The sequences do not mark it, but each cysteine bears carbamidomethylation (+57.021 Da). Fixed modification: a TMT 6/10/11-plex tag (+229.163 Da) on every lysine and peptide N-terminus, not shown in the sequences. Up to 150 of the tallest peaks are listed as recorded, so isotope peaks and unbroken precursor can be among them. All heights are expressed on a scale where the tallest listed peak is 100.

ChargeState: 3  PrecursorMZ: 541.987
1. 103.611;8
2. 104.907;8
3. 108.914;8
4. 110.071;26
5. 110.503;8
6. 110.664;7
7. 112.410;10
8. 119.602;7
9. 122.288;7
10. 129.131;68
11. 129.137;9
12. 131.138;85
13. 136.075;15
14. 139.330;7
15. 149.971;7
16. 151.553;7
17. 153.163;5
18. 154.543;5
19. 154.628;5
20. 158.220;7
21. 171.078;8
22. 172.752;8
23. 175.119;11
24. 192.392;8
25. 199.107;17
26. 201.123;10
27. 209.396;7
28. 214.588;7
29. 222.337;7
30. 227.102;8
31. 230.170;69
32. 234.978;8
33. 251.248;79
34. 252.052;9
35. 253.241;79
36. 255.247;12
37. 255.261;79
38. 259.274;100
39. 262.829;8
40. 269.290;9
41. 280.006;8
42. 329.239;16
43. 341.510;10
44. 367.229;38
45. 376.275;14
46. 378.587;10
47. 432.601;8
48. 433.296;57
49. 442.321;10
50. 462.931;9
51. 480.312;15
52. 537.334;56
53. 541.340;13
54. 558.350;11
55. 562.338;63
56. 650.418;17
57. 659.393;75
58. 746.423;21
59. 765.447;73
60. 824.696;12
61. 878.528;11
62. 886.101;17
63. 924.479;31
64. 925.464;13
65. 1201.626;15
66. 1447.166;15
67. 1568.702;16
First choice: HLGIDLSPEGK [99%]
Share of listed intensity explained: 46%
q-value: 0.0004
Precursor neutral mass: 1622.939 Da
Stretches of unproven order: none
Fragment assignments: tag reporter = 131.14, y4 = 659.39, b5 = 765.45, intact tag = 230.17, tag reporter = 129.13, y3 = 562.34, y2 = 433.30, b3 = 537.33, b1 = 367.23, H immonium = 110.07, y5 = 746.42, b4 = 650.42, b2 = 480.31, y1 = 376.28, b6 = 878.53, tag reporter = 129.14

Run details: Organism: Mytilus galloprovincialis. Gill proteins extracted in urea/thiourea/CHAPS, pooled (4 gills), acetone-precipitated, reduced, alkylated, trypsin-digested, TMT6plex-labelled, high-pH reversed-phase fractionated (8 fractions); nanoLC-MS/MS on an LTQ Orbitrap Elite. Sample details: run type: fraction series; material: gills; mixed conditions: control, solvent control (acetone) and TDCPP 10 µg/L at 7 and 28 days; extract: high pH reversed-phase peptide fraction; fraction: fraction 5. The digesting enzyme was trypsin. Source instrument: LTQ Orbitrap Elite.